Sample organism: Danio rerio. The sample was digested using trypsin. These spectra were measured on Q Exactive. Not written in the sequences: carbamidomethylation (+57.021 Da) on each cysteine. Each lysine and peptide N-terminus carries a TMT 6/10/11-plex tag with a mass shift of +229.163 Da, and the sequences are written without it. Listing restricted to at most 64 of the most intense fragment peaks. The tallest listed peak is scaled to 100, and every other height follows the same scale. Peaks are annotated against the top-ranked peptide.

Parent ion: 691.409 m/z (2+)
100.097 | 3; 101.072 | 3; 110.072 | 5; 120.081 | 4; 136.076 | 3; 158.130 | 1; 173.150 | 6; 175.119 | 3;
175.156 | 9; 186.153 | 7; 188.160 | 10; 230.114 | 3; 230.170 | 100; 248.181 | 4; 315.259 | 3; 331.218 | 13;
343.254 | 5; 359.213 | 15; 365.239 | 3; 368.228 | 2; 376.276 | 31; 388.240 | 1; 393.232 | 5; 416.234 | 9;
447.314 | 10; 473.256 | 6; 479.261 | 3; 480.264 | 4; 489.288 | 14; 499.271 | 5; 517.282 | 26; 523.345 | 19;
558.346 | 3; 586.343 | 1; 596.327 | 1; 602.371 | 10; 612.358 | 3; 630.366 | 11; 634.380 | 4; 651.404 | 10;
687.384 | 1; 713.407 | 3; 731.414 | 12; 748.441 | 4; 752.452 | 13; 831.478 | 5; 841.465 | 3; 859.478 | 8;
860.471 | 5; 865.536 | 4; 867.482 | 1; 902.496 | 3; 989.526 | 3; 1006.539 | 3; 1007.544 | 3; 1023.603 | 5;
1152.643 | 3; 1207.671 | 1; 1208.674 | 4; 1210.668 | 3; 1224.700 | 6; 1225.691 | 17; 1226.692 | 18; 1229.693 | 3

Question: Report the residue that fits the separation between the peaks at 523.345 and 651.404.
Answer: It works out to 128.059, which fits glutamine (Q) (residue mass 128.059).

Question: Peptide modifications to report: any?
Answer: Negative.

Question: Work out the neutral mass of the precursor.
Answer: Computed: 1380.803 Da. Method: (m/z − 1.00728) × 2.

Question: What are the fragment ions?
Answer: 376.276 (y(1) +K); 523.345 (y(2) +F); 651.404 (y(3) +Q); 752.452 (y(4) +T); 865.536 (y(5) +I); 1023.603 (y(7) +GT); 359.213 (b(1) +E); 416.234 (b(2) +G); 517.282 (b(3) +T); 630.366 (b(4) +I); 731.414 (b(5) +T); 859.478 (b(6) +Q); 1006.539 (b(7) +F); 634.380 (y(3)-NH3); 499.271 (b(3)-H2O); 612.358 (b(4)-H2O); 713.407 (b(5)-H2O); 841.465 (b(6)-H2O); 331.218 (a(1)); 388.240 (a(2)); 489.288 (a(3)); 602.371 (a(4)); 831.478 (a(6)); 230.114 (int. TQ); 101.072 (immonium Q); 120.081 (immonium F); 230.170 (whole tag); 1007.544 (b(7) isotope)

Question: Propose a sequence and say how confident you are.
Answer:
1) EGTITQFK (probable)

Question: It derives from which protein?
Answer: Hemopexin (hpx, Q6PHG2), residues 390 to 397.

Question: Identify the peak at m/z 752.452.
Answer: At m/z 752.452: y(4), corresponding to the last 4 residues (TQFK), charge 1+.

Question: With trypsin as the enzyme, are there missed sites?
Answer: No missed sites.

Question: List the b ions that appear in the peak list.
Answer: b1, b2, b3, b4, b5, b6 and b7.